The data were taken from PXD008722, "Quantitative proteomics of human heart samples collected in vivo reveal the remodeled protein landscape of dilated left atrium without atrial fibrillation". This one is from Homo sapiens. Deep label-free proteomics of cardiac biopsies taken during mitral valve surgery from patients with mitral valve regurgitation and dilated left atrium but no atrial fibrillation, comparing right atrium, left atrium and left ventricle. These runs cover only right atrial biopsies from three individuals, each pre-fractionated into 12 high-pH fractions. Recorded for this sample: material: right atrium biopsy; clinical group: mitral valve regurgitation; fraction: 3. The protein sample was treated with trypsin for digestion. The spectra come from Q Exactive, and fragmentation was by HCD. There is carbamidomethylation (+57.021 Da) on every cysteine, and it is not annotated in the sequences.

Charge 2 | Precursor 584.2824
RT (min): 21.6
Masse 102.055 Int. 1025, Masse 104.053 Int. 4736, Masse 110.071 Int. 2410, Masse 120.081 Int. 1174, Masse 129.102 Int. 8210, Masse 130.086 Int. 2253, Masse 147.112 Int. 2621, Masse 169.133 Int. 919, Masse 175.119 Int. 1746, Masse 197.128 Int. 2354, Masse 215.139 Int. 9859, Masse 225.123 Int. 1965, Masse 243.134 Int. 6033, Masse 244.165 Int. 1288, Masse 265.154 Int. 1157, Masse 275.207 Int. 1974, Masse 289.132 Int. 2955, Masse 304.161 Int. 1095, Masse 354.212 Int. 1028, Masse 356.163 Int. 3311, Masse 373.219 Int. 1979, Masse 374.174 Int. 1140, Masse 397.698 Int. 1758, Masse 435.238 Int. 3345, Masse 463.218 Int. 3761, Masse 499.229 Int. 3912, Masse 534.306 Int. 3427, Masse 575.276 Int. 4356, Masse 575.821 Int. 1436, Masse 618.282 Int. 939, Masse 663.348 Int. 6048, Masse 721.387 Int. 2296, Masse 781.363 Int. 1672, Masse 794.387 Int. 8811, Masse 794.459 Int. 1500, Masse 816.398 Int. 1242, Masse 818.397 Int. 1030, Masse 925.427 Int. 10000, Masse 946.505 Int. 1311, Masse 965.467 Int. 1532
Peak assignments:
ion	m/z
y1	147.112
y2	275.207
y3	435.238
y4	534.306
y5	663.348
y6	794.387
y6(2+)	397.698
y7	925.427
y7(2+)	463.218
b2	243.134
b3	374.174
y1-H2O	129.102
y1-NH3	130.086
b2-H2O	225.123
b3-H2O	356.163
a1	102.055
a2	215.139
prec-H2O(2+)	575.276
int CK	289.132
immonium M	104.053
First choice: ELMMEVCKK
Probability correct: 99%
Alternatives: none close
Mods: only the fixed ones
Formula: C48H86N12O15S3
Calculated monoisotopic mass: 1166.5498 Da
Explained intensity: 73%
Bonds covered: 7 of 8
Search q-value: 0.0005
Source protein: Myomesin-1 (MYOM1, P52179)
Organism: Homo sapiens
Neutral mass: 1166.550 Da